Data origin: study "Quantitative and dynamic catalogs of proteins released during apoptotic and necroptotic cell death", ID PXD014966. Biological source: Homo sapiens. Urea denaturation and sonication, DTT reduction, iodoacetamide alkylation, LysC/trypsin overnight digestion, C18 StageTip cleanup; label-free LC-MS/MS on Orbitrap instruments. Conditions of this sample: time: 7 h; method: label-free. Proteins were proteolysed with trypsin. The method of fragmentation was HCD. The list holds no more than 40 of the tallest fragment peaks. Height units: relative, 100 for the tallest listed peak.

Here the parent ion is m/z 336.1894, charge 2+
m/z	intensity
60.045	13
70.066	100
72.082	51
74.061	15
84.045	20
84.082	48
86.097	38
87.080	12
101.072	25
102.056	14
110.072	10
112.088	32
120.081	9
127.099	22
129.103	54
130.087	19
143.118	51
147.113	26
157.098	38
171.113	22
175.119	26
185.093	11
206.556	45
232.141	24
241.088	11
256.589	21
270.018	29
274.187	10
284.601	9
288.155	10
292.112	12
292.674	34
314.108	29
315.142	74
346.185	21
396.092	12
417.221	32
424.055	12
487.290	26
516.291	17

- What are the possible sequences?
  SPSGPVK
P(correct): 90%

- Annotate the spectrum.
  y1 at 147.113, y5 at 487.290, y6++ at 292.674, b2 at 185.093, y1-H2O at 129.103, y1-NH3 at 130.087, a1 at 60.045, a2 at 157.098, P immonium at 70.066, V immonium at 72.082, K-NH3 immonium at 84.082

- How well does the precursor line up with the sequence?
  Referenced to the computed m/z of 336.1898, the error is -1.1 ppm.

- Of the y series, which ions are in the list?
  y1, y5 and y6.

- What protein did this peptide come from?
  Ashwin (C2orf49, Q9BVC5), residues 182 to 188.

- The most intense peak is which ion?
  At m/z 70.066: P immonium, corresponding to the immonium ion of proline.